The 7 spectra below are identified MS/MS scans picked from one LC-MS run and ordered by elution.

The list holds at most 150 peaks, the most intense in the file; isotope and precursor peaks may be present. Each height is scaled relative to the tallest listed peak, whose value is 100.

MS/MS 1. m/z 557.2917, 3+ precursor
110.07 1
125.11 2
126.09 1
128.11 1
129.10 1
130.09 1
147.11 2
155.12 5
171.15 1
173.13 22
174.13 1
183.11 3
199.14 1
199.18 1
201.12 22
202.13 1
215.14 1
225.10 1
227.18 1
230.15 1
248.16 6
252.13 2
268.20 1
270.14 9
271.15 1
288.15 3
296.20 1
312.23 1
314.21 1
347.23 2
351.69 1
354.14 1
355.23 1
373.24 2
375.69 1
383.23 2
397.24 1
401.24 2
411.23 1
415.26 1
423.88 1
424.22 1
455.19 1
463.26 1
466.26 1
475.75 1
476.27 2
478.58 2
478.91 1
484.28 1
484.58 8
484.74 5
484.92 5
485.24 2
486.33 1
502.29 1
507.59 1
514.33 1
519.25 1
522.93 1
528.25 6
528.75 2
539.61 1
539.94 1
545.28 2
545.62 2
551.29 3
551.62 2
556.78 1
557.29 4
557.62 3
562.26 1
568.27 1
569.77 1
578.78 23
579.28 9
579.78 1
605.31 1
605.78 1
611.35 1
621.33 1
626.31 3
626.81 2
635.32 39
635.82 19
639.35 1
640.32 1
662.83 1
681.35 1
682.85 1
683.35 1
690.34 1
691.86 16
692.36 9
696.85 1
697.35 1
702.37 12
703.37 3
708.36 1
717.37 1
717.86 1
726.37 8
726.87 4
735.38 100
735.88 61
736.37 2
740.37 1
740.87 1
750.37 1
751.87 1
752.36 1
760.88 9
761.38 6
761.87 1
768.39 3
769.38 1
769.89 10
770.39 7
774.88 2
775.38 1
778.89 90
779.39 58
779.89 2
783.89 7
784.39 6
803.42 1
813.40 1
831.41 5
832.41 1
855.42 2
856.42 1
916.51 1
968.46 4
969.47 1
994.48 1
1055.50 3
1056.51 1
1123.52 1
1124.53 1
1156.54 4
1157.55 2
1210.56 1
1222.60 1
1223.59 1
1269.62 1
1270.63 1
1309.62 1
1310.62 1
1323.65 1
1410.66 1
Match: LSSLLTSHEPEEVTK
Estimated probability: 0.99
Modifications: none
Elemental formula: C72H120N18O27
Monoisotopic mass: 1668.8570 Da
Error: -2.2 ppm
Stretches of unproven order: none
Matched peaks: imm H = 110.07, y1-H2O = 129.10, y1-NH3 = 130.09, y1 = 147.11, a2 = 173.13, a2 isotope = 174.13, b2-H2O = 183.11, int(LL-CO) = 199.18, b2 = 201.12, b2 isotope = 202.13, int(LT) = 215.14, int(SH) = 225.10, int(LL) = 227.18, y2-H2O = 230.15, y2 = 248.16, b3-H2O = 270.14, b3-H2O isotope = 271.15, b3 = 288.15, int(SLL-H2O) = 296.20, int(SLL) = 314.21, y3 = 347.23, y6^2+ = 351.69, int(SHE) = 354.14, a4 = 373.24, b4-H2O = 383.23, b4 = 401.24, b8-H2O^2+ = 411.23, int(SLLT) = 415.26, int(TSHE) = 455.19, b9-H2O^2+ = 475.75, y4 = 476.27, y8^2+ = 484.74, y8^2+ isotope = 485.24, a5 = 486.33, b5 = 514.33, y9-H2O^2+ = 519.25, y9^2+ = 528.25, y9^2+ isotope = 528.75, precursor-H2O^3+ = 551.29, precursor-H2O^3+ isotope = 551.62, precursor^3+ = 557.29, precursor^3+ isotope = 557.62, y10-H2O^2+ = 569.77, y10^2+ = 578.78, y10^2+ isotope = 579.28, y10^2+ 2nd isotope = 579.78, y5 = 605.31, y11-H2O^2+ = 626.31, y11-H2O^2+ isotope = 626.81, y11^2+ = 635.32, y11^2+ isotope = 635.82, y12-H2O^2+ = 682.85, y12-H2O^2+ isotope = 683.35, y12^2+ = 691.86, y12^2+ isotope = 692.36, y6 = 702.37, y6 isotope = 703.37, y13-H2O^2+ = 726.37, y13-H2O^2+ isotope = 726.87, y13^2+ = 735.38, y13^2+ isotope = 735.88, y14-H2O^2+ = 769.89, y14-H2O^2+ isotope = 770.39, y14^2+ = 778.89, y14^2+ isotope = 779.39, y14^2+ 2nd isotope = 779.89, y7-H2O = 813.40, y7 = 831.41, y7 isotope = 832.41, y8 = 968.46, y8 isotope = 969.47, y9 = 1055.50, y9 isotope = 1056.51, y10 = 1156.54, y10 isotope = 1157.55, y11 = 1269.62, y11 isotope = 1270.63, b12 = 1323.65

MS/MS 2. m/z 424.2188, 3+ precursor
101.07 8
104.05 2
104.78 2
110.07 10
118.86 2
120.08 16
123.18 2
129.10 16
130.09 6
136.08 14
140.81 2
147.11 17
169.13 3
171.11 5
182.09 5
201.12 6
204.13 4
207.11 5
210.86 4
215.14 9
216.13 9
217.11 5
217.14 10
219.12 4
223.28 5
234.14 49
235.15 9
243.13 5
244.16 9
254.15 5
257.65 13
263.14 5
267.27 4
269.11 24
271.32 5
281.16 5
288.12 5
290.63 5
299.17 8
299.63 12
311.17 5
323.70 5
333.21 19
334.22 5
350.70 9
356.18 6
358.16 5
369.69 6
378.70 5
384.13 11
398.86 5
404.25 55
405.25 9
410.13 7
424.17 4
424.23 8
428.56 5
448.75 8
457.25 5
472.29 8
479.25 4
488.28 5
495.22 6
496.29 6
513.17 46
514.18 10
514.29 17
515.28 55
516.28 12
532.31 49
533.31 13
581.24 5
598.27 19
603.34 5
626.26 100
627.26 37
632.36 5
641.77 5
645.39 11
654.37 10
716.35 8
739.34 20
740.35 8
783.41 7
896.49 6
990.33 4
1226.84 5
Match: MHDELLQAVSK
Estimated probability: 0.99
Modifications: none
Elemental formula: C54H91N15O18S
Monoisotopic mass: 1269.6387 Da
Error: -3.3 ppm
Stretches of unproven order: M1-H2
Matched peaks: imm Q = 101.07, imm M = 104.05, imm H = 110.07, y1-H2O = 129.10, y1-NH3 = 130.09, y1 = 147.11, int(AV) = 171.11, int(EL-CO) = 215.14, y2-H2O = 216.13, y2 = 234.14, y2 isotope = 235.15, int(EL) = 243.13, y5-H2O^2+ = 257.65, b2 = 269.11, int(QAV) = 299.17, y3 = 333.21, y3 isotope = 334.22, b3 = 384.13, y4 = 404.25, y4 isotope = 405.25, b4 = 513.17, y5-H2O = 514.29, y5-NH3 = 515.28, y5-NH3 isotope = 516.28, y5 = 532.31, y5 isotope = 533.31, a5 = 598.27, b5 = 626.26, b5 isotope = 627.26, y6 = 645.39, b6 = 739.34, b6 isotope = 740.35

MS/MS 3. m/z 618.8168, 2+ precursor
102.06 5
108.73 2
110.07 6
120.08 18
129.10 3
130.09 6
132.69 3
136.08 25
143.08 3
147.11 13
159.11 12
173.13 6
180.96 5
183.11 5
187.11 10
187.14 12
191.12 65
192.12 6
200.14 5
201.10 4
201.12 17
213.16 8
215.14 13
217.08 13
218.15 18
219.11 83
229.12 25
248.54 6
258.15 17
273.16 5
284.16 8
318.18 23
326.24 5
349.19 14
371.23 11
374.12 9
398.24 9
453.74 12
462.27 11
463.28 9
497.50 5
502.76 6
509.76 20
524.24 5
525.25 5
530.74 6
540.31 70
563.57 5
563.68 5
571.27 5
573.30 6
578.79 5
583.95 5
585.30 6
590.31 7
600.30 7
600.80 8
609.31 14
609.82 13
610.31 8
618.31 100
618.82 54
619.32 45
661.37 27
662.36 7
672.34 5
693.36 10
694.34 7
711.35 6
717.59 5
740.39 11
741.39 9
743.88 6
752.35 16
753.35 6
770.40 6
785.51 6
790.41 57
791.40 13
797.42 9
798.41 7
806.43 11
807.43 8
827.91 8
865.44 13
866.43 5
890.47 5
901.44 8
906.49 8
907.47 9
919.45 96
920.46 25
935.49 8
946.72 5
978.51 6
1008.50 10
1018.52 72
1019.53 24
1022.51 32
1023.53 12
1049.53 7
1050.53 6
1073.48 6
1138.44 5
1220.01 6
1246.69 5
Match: AFVEEAQLMAK
Estimated probability: 0.99
Modifications: none
Elemental formula: C55H89N13O17S
Monoisotopic mass: 1235.6220 Da
Error: -2.4 ppm
Stretches of unproven order: A1-F2, A6-Q7
Matched peaks: imm E = 102.06, imm F = 120.08, y1-H2O = 129.10, y1-NH3 = 130.09, y1 = 147.11, a2 = 191.12, a2 isotope = 192.12, y2-H2O = 200.14, b2-H2O = 201.10, y2-NH3 = 201.12, y2 = 218.15, b2 = 219.11, int(VE) = 229.12, b3 = 318.18, y3 = 349.19, y4 = 462.27, y9^2+ = 509.76, y5-NH3 = 573.30, precursor-NH3^2+ = 610.31, precursor^2+ = 618.82, precursor^2+ isotope = 619.32, y6 = 661.37, y7 = 790.41, y8-H2O = 901.44, y8 = 919.45, y8 isotope = 920.46, y9 = 1018.52, y9 isotope = 1019.53

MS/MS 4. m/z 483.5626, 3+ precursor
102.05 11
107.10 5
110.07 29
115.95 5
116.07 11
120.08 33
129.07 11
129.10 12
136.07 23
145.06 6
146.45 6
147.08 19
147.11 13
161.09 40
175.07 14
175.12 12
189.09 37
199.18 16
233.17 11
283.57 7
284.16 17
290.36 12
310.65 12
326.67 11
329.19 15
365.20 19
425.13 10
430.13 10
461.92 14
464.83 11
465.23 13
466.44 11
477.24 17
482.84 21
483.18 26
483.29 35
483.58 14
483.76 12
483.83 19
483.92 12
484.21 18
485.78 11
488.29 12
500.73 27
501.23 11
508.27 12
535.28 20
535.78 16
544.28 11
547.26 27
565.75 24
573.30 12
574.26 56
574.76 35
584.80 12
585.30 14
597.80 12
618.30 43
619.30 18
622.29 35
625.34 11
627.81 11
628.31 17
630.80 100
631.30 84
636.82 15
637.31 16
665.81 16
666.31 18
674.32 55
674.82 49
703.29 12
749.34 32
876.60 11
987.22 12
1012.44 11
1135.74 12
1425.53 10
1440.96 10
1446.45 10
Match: TSLFNHMASMGPR
Estimated probability: 0.99
Modifications: none
Elemental formula: C61H97N19O18S2
Monoisotopic mass: 1447.6700 Da
Error: -2.8 ppm
Stretches of unproven order: N5-H6, S9-M10, G11-P12
Matched peaks: imm H = 110.07, imm F = 120.08, a2 = 161.09, y1 = 175.12, b2 = 189.09, b3-H2O = 284.16, y3 = 329.19, y9^2+ = 500.73, y9^2+ isotope = 501.23, y5 = 547.26, y10-NH3^2+ = 565.75, y10^2+ = 574.26, y10^2+ isotope = 574.76, y6 = 618.30, y6 isotope = 619.30, y11-NH3^2+ = 622.29, y11^2+ = 630.80, y11^2+ isotope = 631.30, y12-NH3^2+ = 665.81, y12-NH3^2+ isotope = 666.31, y12^2+ = 674.32, y12^2+ isotope = 674.82, y7 = 749.34

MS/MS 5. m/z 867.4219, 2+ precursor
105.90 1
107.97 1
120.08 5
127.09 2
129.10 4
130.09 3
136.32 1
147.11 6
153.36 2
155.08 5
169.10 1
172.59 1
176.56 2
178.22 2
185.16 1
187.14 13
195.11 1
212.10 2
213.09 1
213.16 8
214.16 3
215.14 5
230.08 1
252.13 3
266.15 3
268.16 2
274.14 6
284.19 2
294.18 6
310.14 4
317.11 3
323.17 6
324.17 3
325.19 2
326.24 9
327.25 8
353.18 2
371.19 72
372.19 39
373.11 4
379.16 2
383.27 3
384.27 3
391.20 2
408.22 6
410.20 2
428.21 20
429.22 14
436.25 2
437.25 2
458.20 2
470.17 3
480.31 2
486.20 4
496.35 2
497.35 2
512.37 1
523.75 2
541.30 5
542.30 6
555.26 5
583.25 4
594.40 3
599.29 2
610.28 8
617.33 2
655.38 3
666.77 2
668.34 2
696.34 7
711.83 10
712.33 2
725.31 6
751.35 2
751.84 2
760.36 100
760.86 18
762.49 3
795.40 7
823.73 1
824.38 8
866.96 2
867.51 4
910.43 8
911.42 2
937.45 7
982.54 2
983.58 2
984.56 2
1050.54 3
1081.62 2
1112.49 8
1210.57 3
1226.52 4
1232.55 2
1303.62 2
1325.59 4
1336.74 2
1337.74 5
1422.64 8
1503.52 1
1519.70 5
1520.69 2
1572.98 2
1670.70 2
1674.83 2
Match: TIPPDC(cam)IIVDSDNFK
Estimated probability: 0.99
Modifications: carbamidomethylation on C6
Elemental formula: C76H120N18O26S
Monoisotopic mass: 1732.8342 Da
Error: -2.8 ppm
Stretches of unproven order: T1-I2, S11-D12
Matched peaks: imm F = 120.08, y1-H2O = 129.10, y1-NH3 = 130.09, y1 = 147.11, int(IV-CO) = 185.16, a2 = 187.14, int(PP) = 195.11, int(PD) = 213.09, int(IV) = 213.16, b2 = 215.14, int(DN) = 230.08, a3 = 284.19, y2 = 294.18, int(PPD) = 310.14, int(SDN) = 317.11, int(IIV) = 326.24, int(PDC(cam)) = 373.11, y3-NH3 = 391.20, y3 = 408.22, int(PPDC(cam)) = 470.17, int(PDC(cam)I) = 486.20, int(PPDC(cam)I) = 583.25, int(PDC(cam)II) = 599.29, y5 = 610.28, int(PPDC(cam)II) = 696.34, y12^2+ = 711.83, y12^2+ isotope = 712.33, y6 = 725.31, y13-H2O^2+ = 751.35, y13-NH3^2+ = 751.84, y13^2+ = 760.36, y13^2+ isotope = 760.86, y7 = 824.38, y8 = 937.45, y9 = 1050.54, y10 = 1210.57, y11 = 1325.59, y12 = 1422.64, y13 = 1519.70, y13 isotope = 1520.69

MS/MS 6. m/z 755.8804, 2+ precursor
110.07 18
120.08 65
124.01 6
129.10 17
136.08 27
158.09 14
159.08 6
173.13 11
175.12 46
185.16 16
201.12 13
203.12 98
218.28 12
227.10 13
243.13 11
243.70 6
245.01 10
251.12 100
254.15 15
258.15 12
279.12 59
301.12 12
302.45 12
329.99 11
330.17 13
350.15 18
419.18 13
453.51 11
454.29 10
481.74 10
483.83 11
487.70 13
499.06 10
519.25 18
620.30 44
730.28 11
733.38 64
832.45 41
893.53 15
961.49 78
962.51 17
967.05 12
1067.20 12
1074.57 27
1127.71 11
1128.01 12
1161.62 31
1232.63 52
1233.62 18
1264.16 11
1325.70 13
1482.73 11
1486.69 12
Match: FMASIEVITSQER
Estimated probability: 0.99
Modifications: none
Elemental formula: C65H107N17O22S
Monoisotopic mass: 1509.7497 Da
Error: -2.3 ppm
Stretches of unproven order: F1-M2, S10-E12
Matched peaks: imm F = 120.08, y1-NH3 = 158.09, int(AS) = 159.08, int(SI-CO) = 173.13, y1 = 175.12, int(SI) = 201.12, int(IE) = 243.13, a2 = 251.12, b2 = 279.12, int(SIE) = 330.17, b3 = 350.15, b4-H2O = 419.18, y4 = 519.25, y5 = 620.30, y6 = 733.38, y7 = 832.45, y8 = 961.49, y9 = 1074.57, y10 = 1161.62, y11 = 1232.63

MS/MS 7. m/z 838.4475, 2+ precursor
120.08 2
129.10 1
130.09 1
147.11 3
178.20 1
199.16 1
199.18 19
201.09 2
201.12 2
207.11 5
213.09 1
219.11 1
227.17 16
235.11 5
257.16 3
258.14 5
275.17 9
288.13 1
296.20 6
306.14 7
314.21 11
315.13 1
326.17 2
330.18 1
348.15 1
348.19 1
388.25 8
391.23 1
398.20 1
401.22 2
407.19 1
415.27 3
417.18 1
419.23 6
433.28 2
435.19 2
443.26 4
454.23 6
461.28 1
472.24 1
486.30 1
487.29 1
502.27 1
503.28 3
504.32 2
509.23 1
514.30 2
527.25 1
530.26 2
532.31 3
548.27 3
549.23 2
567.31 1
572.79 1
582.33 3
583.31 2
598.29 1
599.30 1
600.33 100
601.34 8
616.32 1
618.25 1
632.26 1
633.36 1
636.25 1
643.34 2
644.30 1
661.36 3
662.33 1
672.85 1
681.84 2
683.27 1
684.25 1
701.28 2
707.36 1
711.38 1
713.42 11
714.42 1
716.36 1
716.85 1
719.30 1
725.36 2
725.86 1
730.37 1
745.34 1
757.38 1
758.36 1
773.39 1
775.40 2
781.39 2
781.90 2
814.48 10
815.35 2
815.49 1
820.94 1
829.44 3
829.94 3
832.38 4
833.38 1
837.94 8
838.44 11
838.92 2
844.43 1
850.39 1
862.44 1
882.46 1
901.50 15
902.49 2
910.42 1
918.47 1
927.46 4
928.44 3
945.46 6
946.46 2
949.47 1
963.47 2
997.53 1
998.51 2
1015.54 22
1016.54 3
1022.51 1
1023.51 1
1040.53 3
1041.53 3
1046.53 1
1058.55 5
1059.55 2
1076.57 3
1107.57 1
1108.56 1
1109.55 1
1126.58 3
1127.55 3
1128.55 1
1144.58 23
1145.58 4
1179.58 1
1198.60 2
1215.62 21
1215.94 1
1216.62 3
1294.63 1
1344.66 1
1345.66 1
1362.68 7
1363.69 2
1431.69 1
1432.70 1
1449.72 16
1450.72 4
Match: LLSFAENSTIPDIQK
Estimated probability: 0.99
Modifications: none
Elemental formula: C75H122N18O25
Monoisotopic mass: 1674.8829 Da
Error: -1.4 ppm
Stretches of unproven order: none
Matched peaks: imm F = 120.08, y1-H2O = 129.10, y1-NH3 = 130.09, y1 = 147.11, a2 = 199.18, int(AE) = 201.09, int(LS) = 201.12, int(SF-CO) = 207.11, int(PD) = 213.09, int(FA) = 219.11, b2 = 227.17, int(SF) = 235.11, y2-H2O = 257.16, y2-NH3 = 258.14, y2 = 275.17, int(SFA-H2O) = 288.13, b3-H2O = 296.20, int(SFA) = 306.14, b3 = 314.21, int(AEN) = 315.13, int(IPD) = 326.17, int(LSF-H2O) = 330.18, int(LSF) = 348.19, y3 = 388.25, int(LSFA) = 419.23, a4 = 433.28, int(SFAE) = 435.19, b4-H2O = 443.26, int(PDIQ) = 454.23, b4 = 461.28, y4 = 503.28, a5 = 504.32, b5-H2O = 514.30, b5 = 532.31, y10^2+ = 572.79, y5-NH3 = 583.31, y11-H2O^2+ = 599.30, y5 = 600.33, y5 isotope = 601.34, b6-H2O = 643.34, y12-H2O^2+ = 672.85, y12^2+ = 681.84, y6 = 713.42, y6 isotope = 714.42, y13-H2O^2+ = 716.36, y13-NH3^2+ = 716.85, y13^2+ = 725.36, y13^2+ isotope = 725.86, b7-H2O = 757.38, y14-NH3^2+ = 773.39, b7 = 775.40, y14^2+ = 781.90, precursor-H2O^2+ = 829.44, precursor-H2O^2+ isotope = 829.94, precursor^2+ = 838.44, b8-H2O = 844.43, b8 = 862.44, y8 = 901.50, b9-H2O = 945.46, b9-H2O isotope = 946.46, b9 = 963.47, y9-H2O = 997.53, y9-NH3 = 998.51, y9 = 1015.54, y9 isotope = 1016.54, b10-H2O = 1058.55, b10-H2O isotope = 1059.55, b10 = 1076.57, y10-NH3 = 1127.55, y10-NH3 isotope = 1128.55, y10 = 1144.58, y10 isotope = 1145.58, y11-NH3 = 1198.60, y11 = 1215.62, y11 isotope = 1216.62, y12-H2O = 1344.66, y12-NH3 = 1345.66, y12 = 1362.68, y12 isotope = 1363.69, y13-NH3 = 1432.70, y13 = 1449.72, y13 isotope = 1450.72

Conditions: Sample conditions: run type: standard. Fragmentation was done with HCD. No biological sample was used; the peptides were synthesised.